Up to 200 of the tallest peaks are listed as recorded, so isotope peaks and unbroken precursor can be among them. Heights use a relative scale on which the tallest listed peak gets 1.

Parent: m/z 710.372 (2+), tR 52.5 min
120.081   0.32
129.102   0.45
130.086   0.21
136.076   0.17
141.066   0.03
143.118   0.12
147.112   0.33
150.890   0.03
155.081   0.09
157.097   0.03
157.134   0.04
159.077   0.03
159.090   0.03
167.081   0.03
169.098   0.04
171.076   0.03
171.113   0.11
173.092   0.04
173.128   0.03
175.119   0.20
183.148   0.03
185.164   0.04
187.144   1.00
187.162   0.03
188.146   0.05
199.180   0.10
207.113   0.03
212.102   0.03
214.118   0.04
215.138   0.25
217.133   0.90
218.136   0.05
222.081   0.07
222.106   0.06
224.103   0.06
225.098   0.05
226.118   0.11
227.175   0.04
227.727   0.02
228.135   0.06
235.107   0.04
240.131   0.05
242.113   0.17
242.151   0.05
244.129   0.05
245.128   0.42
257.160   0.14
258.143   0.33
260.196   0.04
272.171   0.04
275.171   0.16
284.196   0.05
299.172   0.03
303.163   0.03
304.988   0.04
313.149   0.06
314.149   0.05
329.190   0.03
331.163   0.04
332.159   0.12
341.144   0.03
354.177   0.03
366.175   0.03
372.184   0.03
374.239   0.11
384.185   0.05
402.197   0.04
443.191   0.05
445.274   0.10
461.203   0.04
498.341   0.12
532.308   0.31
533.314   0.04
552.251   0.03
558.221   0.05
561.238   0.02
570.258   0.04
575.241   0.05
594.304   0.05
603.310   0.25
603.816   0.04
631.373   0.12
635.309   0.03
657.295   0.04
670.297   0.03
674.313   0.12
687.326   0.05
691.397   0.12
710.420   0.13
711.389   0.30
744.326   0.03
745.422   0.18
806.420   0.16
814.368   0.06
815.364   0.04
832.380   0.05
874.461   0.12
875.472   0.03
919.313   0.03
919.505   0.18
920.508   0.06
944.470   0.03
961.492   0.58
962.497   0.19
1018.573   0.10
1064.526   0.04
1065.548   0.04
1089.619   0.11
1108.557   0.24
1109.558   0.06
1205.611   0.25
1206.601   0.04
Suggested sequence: TLPFSENVSAVQK (prob. 99%)
Chemical formula: C63H102N16O21
Share of listed intensity explained: 67%
Cleavages seen: 11 of 12
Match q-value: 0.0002
Protein: Serine/threonine-protein kinase N2 (Pkn2, Q8BWW9)
Organism: Mus musculus
Measured neutral mass: 1418.729 Da
Order not fixed by the main ion series: T1-L2
Assignments: 147.112 y1, 275.171 y2, 374.239 y3, 445.274 y4, 532.308 y5, 631.373 y6, 745.422 y7, 874.461 y8, 961.492 y9, 1108.557 y10, 1205.611 y11, 603.310 y11^2, 215.138 b2, 129.102 y1-H2O, 130.086 y1-NH3, 257.160 y2-H2O, 258.143 y2-NH3, 944.470 y9-NH3, 594.304 y11-H2O^2, 187.144 a2, 284.196 a3, 141.066 SA-H2O internal, 143.118 AV-CO internal, 159.077 SA internal, 171.113 AV internal, 207.113 FS-CO internal, 214.118 NV internal, 217.133 PF-CO internal, 228.135 VQ internal, 235.107 FS internal, 245.128 PF internal, 299.172 AVQ internal, 314.149 PFS-H2O internal, 332.159 PFS internal, 372.184 NVSA internal, 461.203 PFSE internal, 575.241 PFSEN internal, 674.313 PFSENV internal, 120.081 immonium F, 188.146 a2 M+1, 218.136 PF-CO internal M+1, 533.314 y5 M+1, 603.816 y11^2 M+1, 875.472 y8 M+1, 962.497 y9 M+1, 1109.558 y10 M+1

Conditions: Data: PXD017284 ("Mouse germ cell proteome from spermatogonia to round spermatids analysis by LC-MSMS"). Organism(s): Mus musculus. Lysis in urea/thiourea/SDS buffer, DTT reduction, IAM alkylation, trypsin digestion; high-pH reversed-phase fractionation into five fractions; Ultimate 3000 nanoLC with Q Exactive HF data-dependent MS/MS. Recorded for this sample: material: male germ cells; fraction: fraction 3. Protein cleavage by trypsin. The peptide ions were fragmented by HCD; the mass spectrometer was Q Exactive HF.